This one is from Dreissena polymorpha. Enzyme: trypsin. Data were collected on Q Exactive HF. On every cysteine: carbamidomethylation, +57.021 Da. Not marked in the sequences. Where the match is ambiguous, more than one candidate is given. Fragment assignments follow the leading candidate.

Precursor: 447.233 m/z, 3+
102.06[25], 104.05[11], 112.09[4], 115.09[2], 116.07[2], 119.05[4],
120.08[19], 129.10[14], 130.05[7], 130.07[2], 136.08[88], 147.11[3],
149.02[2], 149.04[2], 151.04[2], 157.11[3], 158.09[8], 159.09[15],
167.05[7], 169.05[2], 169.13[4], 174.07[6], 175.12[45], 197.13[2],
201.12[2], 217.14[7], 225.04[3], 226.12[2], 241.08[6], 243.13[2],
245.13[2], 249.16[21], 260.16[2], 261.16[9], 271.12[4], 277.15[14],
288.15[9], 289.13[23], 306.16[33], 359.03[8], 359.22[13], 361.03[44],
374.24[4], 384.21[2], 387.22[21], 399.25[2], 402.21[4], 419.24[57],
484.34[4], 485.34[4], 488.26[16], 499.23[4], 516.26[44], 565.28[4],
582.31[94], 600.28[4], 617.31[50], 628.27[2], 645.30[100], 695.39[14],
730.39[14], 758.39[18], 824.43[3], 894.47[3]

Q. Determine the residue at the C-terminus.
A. Residue: arginine (R).

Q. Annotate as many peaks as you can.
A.
102.06 Imm-E
104.05 Imm-M
112.09 Imm-R-NH3
136.08 Imm-Y
157.11 y1-H2O
158.09 y1-NH3
175.12 y1
217.14 int LM-CO
245.13 int LM
249.16 int IY-CO
260.16 a2
271.12 b2-NH3
277.15 int IY
288.15 b2
289.13 y2-NH3
306.16 y2
359.22 a3
387.22 b3
402.21 y3-NH3
419.24 y3
488.26 a4
499.23 b4-NH3
516.26 b4
565.28 y4-NH3
582.31 y4
617.31 a5
628.27 b5-NH3
645.30 b5
695.39 y5
730.39 a6
758.39 b6
824.43 y6

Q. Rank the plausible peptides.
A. RMVEEIYLMR
Assignment confidence: 99%

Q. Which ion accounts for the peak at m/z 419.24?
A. Ion: y3. m/z: 419.24. Corresponds to the last 3 residues (LMR), charge 1+.